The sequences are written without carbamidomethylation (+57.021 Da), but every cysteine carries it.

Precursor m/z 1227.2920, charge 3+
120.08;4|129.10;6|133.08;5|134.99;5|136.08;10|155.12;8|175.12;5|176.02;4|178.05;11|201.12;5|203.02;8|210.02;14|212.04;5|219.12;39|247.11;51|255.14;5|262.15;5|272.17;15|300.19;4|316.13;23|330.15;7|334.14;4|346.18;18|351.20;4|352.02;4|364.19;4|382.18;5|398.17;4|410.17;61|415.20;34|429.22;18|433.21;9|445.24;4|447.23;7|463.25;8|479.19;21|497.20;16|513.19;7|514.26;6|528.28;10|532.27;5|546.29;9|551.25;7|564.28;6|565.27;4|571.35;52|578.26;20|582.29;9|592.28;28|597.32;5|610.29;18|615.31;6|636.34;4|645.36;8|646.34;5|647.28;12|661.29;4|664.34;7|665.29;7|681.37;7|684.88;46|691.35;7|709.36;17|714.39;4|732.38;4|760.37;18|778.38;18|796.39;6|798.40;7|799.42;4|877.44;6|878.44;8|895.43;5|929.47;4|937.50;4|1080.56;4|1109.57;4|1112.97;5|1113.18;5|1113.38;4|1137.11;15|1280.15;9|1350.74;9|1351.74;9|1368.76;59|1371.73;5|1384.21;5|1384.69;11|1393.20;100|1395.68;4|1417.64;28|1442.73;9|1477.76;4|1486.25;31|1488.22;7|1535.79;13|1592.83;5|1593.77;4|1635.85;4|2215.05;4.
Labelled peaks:
m/z 175.12: y1
m/z 272.17: y2
m/z 571.35: y5
m/z 1368.76: y13
m/z 684.88: y13++
m/z 1080.56: y20++
m/z 1137.11: y21++
m/z 1280.15: y24++
m/z 1393.20: y26++
m/z 1442.73: y27++
m/z 1486.25: y28++
m/z 1535.79: y29++
m/z 1635.85: y31++
m/z 247.11: b2
m/z 410.17: b3
m/z 497.20: b4
m/z 610.29: b5
m/z 709.36: b6
m/z 796.39: b7
m/z 255.14: y2-NH3
m/z 1350.74: y13-H2O
m/z 1351.74: y13-NH3
m/z 1384.21: y26-H2O++
m/z 1384.69: y26-NH3++
m/z 346.18: b3-CH4SO
m/z 433.21: b4-CH4SO
m/z 479.19: b4-H2O
m/z 546.29: b5-CH4SO
m/z 592.28: b5-H2O
m/z 645.36: b6-CH4SO
m/z 691.35: b6-H2O
m/z 778.38: b7-H2O
m/z 877.44: b8-H2O
m/z 219.12: a2
m/z 382.18: a3
m/z 582.29: a5
m/z 681.37: a6
m/z 201.12: internal SL
m/z 300.19: internal SLV
m/z 364.19: internal YSL
m/z 463.25: internal VYSL
m/z 513.19: internal PEGND
m/z 120.08: imm(F)
m/z 136.08: imm(Y)
ID: M(+15.99)VYSLVSVPEGNDISSIFELDPTTLRGGDSLVPR
Conf.: 90%
Mods: oxidation on M1
Precursor mass error: +2.5 ppm
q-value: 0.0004
From protein: Inositol 1,4,5-trisphosphate-gated calcium channel ITPR1 (Itpr1, P11881)
Taxon: Mus musculus
Precursor neutral mass: 3678.854 Da
Order not shown by the fragments: M1-V2, P9-E10, G11-D13, S15-D21, P22-D29, S30-V32

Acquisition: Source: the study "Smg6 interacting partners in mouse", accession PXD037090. Organism of origin: Mus musculus. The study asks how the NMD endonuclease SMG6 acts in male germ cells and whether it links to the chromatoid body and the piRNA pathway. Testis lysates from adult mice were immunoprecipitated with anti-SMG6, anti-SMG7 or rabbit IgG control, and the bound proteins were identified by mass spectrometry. Recorded for this sample: material: testis lysate; treatment: immunoprecipitation with anti-SMG7. The protease used was trypsin. These are HCD spectra acquired on LTQ Orbitrap Elite.